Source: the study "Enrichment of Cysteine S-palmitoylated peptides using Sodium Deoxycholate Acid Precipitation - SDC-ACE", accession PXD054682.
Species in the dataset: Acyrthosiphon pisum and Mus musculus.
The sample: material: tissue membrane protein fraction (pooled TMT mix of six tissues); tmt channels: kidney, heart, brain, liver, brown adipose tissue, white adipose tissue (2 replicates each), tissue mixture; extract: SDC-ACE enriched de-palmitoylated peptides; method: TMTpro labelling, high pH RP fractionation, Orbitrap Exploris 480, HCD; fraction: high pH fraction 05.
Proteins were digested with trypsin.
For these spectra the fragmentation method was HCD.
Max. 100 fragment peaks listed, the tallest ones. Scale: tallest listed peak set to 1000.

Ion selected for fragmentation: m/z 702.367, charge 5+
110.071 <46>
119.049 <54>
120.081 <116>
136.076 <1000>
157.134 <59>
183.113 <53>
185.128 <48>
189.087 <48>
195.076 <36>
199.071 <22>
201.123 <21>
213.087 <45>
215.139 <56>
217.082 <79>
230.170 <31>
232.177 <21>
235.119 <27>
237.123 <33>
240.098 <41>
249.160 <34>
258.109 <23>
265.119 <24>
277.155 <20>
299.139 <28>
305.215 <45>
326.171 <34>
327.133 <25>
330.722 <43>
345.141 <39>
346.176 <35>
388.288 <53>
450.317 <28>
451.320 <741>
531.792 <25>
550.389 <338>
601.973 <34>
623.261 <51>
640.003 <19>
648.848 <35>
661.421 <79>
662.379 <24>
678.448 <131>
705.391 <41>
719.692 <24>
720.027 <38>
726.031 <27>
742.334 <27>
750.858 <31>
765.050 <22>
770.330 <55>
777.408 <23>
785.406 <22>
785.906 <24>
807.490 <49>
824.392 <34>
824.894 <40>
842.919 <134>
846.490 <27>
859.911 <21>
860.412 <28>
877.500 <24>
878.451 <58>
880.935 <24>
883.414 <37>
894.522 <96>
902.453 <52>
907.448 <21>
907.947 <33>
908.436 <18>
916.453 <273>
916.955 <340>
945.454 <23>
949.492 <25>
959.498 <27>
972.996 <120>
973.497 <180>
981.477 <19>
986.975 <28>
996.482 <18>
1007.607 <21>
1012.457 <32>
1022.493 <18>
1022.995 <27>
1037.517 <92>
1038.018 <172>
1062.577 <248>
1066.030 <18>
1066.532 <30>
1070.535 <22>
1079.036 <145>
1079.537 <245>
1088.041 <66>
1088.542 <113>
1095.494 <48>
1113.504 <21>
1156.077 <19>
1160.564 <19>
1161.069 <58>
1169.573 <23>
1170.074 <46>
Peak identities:
110.07  H immonium
120.08  F immonium
136.08  Y immonium
157.13  a2
183.11  internal-LS-H2O
185.13  b2
189.09  internal-TD-CO
199.07  internal-TD-H2O
201.12  internal-LS
213.09  internal-DP
217.08  internal-TD
235.12  internal-PH
237.12  internal-TY-CO
240.10  internal-EQ-H2O
249.16  internal-YL-CO
258.11  internal-EQ
265.12  internal-TY
277.16  internal-YL
299.14  internal-YY-CO
305.22  whole tag
327.13  internal-YY
345.14  internal-SEQ
451.32  y1
531.79  b7^2
550.39  y2
623.26  internal-PHLC[Carbamidomethyl]D
648.85  b9^2
661.42  y3-NH3
662.38  internal-DK[TMTpro]N
678.45  y3
705.39  b10^2
770.33  internal-PHLC[Carbamidomethyl]DF
777.41  internal-DK[TMTpro]ND
785.41  b11^2
785.91  b11^2 isotope
807.49  y4
842.92  b12^2
877.50  y5-NH3
894.52  y5
907.45  b13-H2O^2
907.95  b13-NH3^2
916.45  b13^2
916.96  b13^2 isotope
973.00  b14^2
973.50  b14^2 isotope
1007.61  y6
1037.52  b15^2
1038.02  b15^2 isotope
1062.58  b7
1079.04  b16-H2O^2
1079.54  b16-NH3^2
1088.04  b16^2
1088.54  b16^2 isotope
1160.56  b17-H2O^2
1161.07  b17-NH3^2
1169.57  b17^2
1170.07  b17^2 isotope
Rank 1: LATDK[TMTpro]NDPHLC[Carbamidomethyl]DFIETYYLSEQVK[TMTpro] (99%)
PTMs: a TMTpro tag on K5, carbamidomethylation on C11 and a TMTpro tag on K24 | Calculated mass: 3506.7889 Da | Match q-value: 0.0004 | Protein: Ferritin heavy chain (Fth1, P09528) | Protein positions: 121-144 | Neutral mass: 3506.799 Da | Stretches of unproven order: L1-A2, T3-D7, P8-H9